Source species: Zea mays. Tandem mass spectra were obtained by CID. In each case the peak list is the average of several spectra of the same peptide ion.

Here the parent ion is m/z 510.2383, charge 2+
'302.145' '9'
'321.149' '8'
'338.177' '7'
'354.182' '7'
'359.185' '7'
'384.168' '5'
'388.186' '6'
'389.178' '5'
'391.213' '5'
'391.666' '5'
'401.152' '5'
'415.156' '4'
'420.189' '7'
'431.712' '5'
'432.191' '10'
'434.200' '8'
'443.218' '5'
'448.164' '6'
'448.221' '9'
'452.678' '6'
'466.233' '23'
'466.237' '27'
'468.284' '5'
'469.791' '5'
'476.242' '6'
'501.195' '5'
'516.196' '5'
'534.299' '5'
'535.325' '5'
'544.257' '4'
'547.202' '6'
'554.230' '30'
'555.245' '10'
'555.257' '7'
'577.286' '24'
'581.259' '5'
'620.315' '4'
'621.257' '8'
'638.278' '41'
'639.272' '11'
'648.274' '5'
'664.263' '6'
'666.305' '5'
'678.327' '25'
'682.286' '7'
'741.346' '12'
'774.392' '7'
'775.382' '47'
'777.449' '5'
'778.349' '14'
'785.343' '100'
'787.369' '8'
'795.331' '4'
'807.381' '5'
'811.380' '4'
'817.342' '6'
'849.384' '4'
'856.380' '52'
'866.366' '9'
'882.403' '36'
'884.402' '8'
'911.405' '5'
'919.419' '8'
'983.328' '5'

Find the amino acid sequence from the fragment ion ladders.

The precursor sits at m/z 510.2383 with charge 2+, so the neutral mass is 1018.462 Da.

y series read C-terminus first; origin at water plus a proton (19.018):
y2 338.177: +319.159 = tentatively R + Y, order unknown
y3 466.237: +128.060 = Q
y4 581.259: +115.022 = D
y5 638.278: +57.019 = G
y6 785.343: +147.065 = F
y7 882.403: +97.060 = P
What remains between the final y ion and the whole peptide (MH+)? 137.07 = H

b ladder from the N-terminus, baseline proton = 1.007:
b 554.230: +553.223 = residues left unassigned
b 682.286: +128.056 = Q
Gap between the last b ion and the whole peptide (MH+, less water): 319.17 = tentatively R + Y, order unknown

That gives HPFGDQ[319.159 Da]; these steps do not settle the rest.

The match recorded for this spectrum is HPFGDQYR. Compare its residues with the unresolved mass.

The gap of 319.159 is YR, calculated 319.164.
The peptide's calculated mass is 1018.462 Da.

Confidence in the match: 0.99
Interpreted peaks: y6 (785.343); y5 (638.278); y7 (882.403); b5 (554.230); y3 (466.237); y5 isotope (639.272); int. PFG (302.145); y3-H2O (448.221); y5-NH3 (621.257); y2-NH3 (321.149); a3 (354.182); y2 (338.177); b6 (682.286); b6-H2O (664.263); y6-H2O++ (384.168); y4 (581.259)